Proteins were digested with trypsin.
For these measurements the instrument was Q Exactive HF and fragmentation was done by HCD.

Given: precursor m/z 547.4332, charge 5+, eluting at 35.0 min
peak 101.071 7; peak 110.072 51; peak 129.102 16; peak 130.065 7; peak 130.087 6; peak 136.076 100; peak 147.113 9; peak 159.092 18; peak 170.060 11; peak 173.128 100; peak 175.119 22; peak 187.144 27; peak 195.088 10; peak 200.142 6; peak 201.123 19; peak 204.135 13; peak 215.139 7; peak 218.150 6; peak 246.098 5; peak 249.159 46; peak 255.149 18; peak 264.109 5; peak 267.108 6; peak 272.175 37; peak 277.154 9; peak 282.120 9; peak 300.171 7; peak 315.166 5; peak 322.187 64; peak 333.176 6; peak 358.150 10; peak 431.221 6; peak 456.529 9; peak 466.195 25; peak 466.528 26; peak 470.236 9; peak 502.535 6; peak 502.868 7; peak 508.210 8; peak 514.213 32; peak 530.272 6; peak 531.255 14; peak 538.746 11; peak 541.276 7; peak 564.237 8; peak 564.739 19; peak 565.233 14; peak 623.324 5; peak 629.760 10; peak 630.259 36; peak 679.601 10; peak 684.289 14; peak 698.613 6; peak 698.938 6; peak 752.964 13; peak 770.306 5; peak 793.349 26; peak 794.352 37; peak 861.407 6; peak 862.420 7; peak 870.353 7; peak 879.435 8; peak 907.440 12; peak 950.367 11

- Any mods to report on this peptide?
  Yes, this peptide carries carbamidomethylation on C8 and carbamidomethylation on C13.

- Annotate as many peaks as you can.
  y1 147.113, y2 204.135, y3 333.176, y4 470.236, y5 541.276, y11 2+ 684.289, y11 3+ 456.529, y13 2+ 770.306, y15 2+ 870.353, y16 2+ 950.367, y17 3+ 679.601, y18 3+ 698.613, y19 3+ 752.964, b2 201.123, y1-H2O 129.102, y1-NH3 130.087, y3-H2O 315.166, a2 173.128, int(YGH) 358.150, imm. H 110.072, imm. Y 136.076

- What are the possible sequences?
  SLYLYGHC[Carbamidomethyl]AEGDC[Carbamidomethyl]REDEHAHEGK, high, 99%

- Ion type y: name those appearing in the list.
  y1, y2, y3, y4, y5, y11, y13, y15, y16, y17, y18 and y19.